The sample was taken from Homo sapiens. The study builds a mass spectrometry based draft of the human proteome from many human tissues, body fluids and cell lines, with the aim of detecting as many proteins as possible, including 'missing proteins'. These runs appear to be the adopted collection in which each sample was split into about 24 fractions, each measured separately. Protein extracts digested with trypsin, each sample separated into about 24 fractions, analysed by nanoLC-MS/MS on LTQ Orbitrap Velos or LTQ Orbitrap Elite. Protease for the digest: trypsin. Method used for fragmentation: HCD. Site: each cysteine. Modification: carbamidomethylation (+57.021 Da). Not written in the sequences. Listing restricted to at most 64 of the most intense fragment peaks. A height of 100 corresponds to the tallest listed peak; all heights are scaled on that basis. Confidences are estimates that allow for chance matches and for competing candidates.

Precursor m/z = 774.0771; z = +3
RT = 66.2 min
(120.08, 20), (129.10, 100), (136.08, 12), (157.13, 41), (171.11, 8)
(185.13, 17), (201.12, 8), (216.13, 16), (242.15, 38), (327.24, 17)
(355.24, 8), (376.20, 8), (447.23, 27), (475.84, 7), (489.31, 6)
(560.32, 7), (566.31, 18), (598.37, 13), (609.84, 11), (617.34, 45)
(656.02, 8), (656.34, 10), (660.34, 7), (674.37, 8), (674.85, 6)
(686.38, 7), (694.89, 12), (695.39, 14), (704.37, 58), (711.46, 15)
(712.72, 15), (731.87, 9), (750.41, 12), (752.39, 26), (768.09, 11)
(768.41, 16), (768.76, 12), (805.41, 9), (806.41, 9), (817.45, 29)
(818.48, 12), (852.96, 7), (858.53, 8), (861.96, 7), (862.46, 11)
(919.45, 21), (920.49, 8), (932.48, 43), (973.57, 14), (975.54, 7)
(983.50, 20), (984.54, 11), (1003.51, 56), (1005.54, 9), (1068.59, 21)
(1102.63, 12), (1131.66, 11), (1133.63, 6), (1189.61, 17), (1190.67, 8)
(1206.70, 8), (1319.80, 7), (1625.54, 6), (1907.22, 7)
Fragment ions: 376.20 is y4, 447.23 is y5 +A, 560.32 is y6 +I, 617.34 is y7 +G, 704.37 is y8 +S, 817.45 is y9 +L, 932.48 is y10 +D, 1003.51 is y11 +A, 566.31 is y12^2+ +K, 609.84 is y13^2+ +S, 731.87 is y15^2+ +DE, 919.45 is y18^2+ +DIF, 983.50 is y19^2+ +K, 185.13 is b2 +AL, 242.15 is b3 +G, 355.24 is b4 +L, 598.37 is b6 +KD, 1189.61 is b11, 694.89 is b13^2+ +KA, 752.39 is b14^2+ +D, 157.13 is a2, 768.41 is precursor-17^3+, 171.11 is internal LG, 201.12 is internal LS, 216.13 is internal SK, 120.08 is Imm-F, 695.39 is b13^2+ iso1
Likeliest peptide: ALGLKDIFDESKADLSGIASGGR [99%]
Mods: none | Elemental formula: C100H166N28O35 | Calculated monoisotopic mass: 2319.2070 Da | Precursor error: +1.0 ppm | Backbone bonds with an ion: 16 of 22 | Protein: Serpin B7 (SERPINB7, O75635) | Residues: 293-315 | Measured neutral mass: 2319.209 Da | Order not fixed by the main ion series: A1-L2, I7-F8, D9-E10, S20-R23